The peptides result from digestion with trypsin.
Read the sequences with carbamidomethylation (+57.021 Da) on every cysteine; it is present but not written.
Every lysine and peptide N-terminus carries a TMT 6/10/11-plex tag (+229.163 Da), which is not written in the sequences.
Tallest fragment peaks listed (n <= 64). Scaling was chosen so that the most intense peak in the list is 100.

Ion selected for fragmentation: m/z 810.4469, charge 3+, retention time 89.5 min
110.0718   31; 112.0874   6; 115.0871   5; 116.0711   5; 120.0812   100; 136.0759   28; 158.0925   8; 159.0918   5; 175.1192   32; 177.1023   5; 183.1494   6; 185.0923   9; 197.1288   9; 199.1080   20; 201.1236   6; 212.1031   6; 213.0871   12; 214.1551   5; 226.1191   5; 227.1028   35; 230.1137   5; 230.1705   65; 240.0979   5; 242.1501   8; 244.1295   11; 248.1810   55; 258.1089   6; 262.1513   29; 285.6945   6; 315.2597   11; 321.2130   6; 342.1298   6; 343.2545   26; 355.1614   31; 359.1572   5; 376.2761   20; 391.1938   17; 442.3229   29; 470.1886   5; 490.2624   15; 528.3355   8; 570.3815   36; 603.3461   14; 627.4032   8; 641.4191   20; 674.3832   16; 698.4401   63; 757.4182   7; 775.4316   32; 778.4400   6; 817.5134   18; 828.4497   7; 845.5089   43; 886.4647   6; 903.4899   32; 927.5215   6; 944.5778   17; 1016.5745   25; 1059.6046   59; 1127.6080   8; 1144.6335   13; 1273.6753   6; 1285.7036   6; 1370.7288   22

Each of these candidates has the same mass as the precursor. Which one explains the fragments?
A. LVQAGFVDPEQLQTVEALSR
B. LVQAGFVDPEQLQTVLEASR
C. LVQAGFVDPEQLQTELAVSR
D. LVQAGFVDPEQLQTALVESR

Answer: D

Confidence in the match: firm, 99%
Fragment annotation: Imm-R-17 = 112.0874, Imm-F = 120.0812, y1-17 = 158.0925, y1 = 175.1192, int DP-28 = 185.0923, int PE-28 = 199.1080, int QT-18 = 212.1031, int DP = 213.0871, int QL-28 = 214.1551, int PE = 227.1028, int QT = 230.1137, intact tag = 230.1705, int EQ-18 = 240.0979, int QL = 242.1501, int EQ = 258.1089, y2 = 262.1513, a1 = 315.2597, int DPE = 342.1298, b1 = 343.2545, int PEQ = 355.1614, y3 = 391.1938, b2 = 442.3229, int DPEQ = 470.1886, y4 = 490.2624, b3 = 570.3815, y5 = 603.3461, b4 = 641.4191, y6 = 674.3832, b5 = 698.4401, y7-18 = 757.4182, y7 = 775.4316, a6 = 817.5134, b6 = 845.5089, y8-17 = 886.4647, y8 = 903.4899, b7 = 944.5778, y9 = 1016.5745, b8 = 1059.6046, y10-17 = 1127.6080, y10 = 1144.6335, y11 = 1273.6753, b10 = 1285.7036, y12 = 1370.7288